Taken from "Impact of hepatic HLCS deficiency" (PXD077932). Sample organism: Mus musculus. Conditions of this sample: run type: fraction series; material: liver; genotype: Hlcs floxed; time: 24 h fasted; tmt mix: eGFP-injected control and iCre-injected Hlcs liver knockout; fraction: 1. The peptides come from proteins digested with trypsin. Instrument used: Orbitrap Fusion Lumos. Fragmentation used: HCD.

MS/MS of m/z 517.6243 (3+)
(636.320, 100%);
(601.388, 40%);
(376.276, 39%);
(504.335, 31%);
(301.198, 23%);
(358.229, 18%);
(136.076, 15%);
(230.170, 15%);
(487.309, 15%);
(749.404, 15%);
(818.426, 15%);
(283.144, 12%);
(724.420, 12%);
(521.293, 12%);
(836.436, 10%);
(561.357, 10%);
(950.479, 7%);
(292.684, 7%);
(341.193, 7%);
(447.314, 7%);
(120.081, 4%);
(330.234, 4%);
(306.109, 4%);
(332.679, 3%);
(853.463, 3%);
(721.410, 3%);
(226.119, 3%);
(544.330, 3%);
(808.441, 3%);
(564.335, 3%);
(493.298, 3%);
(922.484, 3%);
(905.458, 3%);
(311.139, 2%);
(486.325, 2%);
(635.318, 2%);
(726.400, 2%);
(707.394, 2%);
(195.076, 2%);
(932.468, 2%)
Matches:
#1 (tmt)-QYDISNPQK(tmt), probability 99%
Elemental formula: C63[13C]8H113N15[15N]2O21
Precursor mass error: +0.3 ppm
Bonds covered: 8 of 8
Precursor neutral mass: 1549.851 Da
Fragment assignments:
- imm(Y), 136.076
- internal PQ, 226.119
- tag ion, 230.170
- y3-NH3++, 292.684
- y3++, 301.198
- a1+, 330.234
- b1+, 358.229
- y1+, 376.276
- y2-H2O+, 486.325
- y2-NH3+, 487.309
- a2+, 493.298
- y2+, 504.335
- b2+, 521.293
- y3+, 601.388
- b3+, 636.320
- a4+, 721.410
- b4+, 749.404
- a5+, 808.441
- b5-H2O+, 818.426
- b5+, 836.436
- a6+, 922.484
- b6-H2O+, 932.468
- b6+, 950.479